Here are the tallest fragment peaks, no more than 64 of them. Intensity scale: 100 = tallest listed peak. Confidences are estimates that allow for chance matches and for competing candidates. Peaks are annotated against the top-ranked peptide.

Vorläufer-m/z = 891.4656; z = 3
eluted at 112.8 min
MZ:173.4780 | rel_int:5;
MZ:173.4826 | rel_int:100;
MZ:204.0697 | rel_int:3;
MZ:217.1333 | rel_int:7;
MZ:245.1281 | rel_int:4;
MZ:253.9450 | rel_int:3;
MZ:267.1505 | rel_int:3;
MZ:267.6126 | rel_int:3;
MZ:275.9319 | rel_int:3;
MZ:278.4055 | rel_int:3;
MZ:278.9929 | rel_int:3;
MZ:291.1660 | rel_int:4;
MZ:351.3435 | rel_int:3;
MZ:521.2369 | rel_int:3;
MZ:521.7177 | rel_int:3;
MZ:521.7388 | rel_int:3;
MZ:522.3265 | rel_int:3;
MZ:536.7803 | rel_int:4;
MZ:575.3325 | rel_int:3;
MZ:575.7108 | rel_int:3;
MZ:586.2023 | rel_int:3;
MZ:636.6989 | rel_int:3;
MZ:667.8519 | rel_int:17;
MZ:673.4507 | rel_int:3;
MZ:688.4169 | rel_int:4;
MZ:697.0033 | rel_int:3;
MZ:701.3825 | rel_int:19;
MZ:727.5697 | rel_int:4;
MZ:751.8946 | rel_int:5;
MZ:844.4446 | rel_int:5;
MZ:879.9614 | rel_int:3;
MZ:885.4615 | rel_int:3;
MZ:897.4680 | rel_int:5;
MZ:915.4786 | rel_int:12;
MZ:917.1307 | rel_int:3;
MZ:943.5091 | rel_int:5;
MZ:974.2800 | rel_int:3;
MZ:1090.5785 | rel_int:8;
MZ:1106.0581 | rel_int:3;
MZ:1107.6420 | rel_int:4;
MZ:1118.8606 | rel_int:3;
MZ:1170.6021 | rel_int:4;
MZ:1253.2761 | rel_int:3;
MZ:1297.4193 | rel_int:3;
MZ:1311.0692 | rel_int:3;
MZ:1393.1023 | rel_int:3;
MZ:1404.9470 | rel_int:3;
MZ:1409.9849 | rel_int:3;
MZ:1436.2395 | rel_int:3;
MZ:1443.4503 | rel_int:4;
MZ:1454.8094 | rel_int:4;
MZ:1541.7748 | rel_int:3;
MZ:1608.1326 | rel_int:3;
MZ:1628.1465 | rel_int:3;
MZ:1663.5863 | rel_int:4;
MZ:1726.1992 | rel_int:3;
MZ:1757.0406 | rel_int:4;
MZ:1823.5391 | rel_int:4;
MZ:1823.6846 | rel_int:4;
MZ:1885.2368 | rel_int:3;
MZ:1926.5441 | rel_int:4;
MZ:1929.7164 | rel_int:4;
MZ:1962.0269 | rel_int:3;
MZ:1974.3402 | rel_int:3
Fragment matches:
* 291.1660 = y3
* 701.3825 = y7
* 943.5091 = y9
* 1090.5785 = y10
* 667.8519 = y12 2+
* 751.8946 = y14 2+
* 844.4446 = b8
* 915.4786 = b9
* 1170.6021 = b12
* 897.4680 = b9-H2O
* 885.4615 = parent-H2O 3+
* 521.2369 = int(PFFE)
Best hit: AKTESVDLAPGTPAPFFELPDVVSGK
Chance of being right: 90%
Modifications: none
Molecular formula: C122H190N28O39
Calculated mass: 2671.3745 Da
Mass error: +0.2 ppm
Explained intensity: 24%
Species: Chlamydomonas reinhardtii
Order taken from the database: A1-L8, P10-T12, P13-A14, P15-F16, E18-L19, P20-V23, S24-K26

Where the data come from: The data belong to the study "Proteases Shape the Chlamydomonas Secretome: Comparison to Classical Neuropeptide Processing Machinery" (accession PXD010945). The sample was sourced from Chlamydomonas reinhardtii. Recorded for this sample: material: soluble secretome of mating gametes; extract: SDS-PAGE gel slice, tryptic digest. Proteins were subjected to digestion with trypsin. Instrument: Orbitrap Fusion, HCD.